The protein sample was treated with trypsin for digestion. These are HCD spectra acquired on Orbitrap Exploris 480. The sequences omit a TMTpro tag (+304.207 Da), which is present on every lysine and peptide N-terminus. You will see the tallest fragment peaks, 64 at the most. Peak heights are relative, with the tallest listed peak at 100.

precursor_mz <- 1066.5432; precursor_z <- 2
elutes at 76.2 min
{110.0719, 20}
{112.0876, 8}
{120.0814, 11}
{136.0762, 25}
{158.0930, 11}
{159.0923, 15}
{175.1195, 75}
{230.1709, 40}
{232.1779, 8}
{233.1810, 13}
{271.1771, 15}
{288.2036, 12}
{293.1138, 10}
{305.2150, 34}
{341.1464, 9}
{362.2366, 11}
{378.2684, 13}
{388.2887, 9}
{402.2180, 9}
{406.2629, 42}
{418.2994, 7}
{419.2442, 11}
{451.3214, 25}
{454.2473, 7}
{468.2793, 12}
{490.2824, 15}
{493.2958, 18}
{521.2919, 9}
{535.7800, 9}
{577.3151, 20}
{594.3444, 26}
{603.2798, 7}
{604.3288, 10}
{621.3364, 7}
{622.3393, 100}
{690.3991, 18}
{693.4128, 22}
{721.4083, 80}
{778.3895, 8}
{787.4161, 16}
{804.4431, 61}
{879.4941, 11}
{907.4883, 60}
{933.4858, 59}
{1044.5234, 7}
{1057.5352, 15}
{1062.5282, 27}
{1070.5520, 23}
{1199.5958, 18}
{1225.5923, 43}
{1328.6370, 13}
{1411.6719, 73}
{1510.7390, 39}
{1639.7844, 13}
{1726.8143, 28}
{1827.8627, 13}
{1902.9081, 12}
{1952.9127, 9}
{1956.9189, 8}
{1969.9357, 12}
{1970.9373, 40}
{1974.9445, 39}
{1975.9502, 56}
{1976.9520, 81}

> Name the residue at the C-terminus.
Arginine, i.e. R.

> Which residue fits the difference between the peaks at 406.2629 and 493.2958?
The peaks are 87.0329 apart, matching serine (S) with residue mass 87.0320.

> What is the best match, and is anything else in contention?
- TSEVWYEENLSAMLR, firm, 99%

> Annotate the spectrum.
* 112.09 = imm. R-NH3
* 136.08 = imm. Y
* 158.09 = y1-NH3
* 159.09 = imm. W
* 175.12 = y1
* 271.18 = y2-NH3
* 288.20 = y2
* 293.11 = internal YE
* 305.22 = tag ion
* 378.27 = a1
* 402.22 = y3-NH3
* 406.26 = b1
* 419.24 = y3
* 490.28 = y4
* 493.30 = b2
* 577.32 = y5
* 594.34 = a3
* 604.33 = b3-H2O
* 622.34 = b3
* 690.40 = y6
* 693.41 = a4
* 721.41 = b4
* 787.42 = y7-NH3
* 804.44 = y7
* 879.49 = a5
* 907.49 = b5
* 933.49 = y8
* 1044.52 = y9-H2O
* 1057.54 = prec-H2O 2+
* 1062.53 = y9
* 1070.55 = b6
* 1199.60 = b7
* 1225.59 = y10
* 1328.64 = b8
* 1411.67 = y11
* 1510.74 = y12
* 1639.78 = y13
* 1726.81 = y14
* 1827.86 = b13-NH3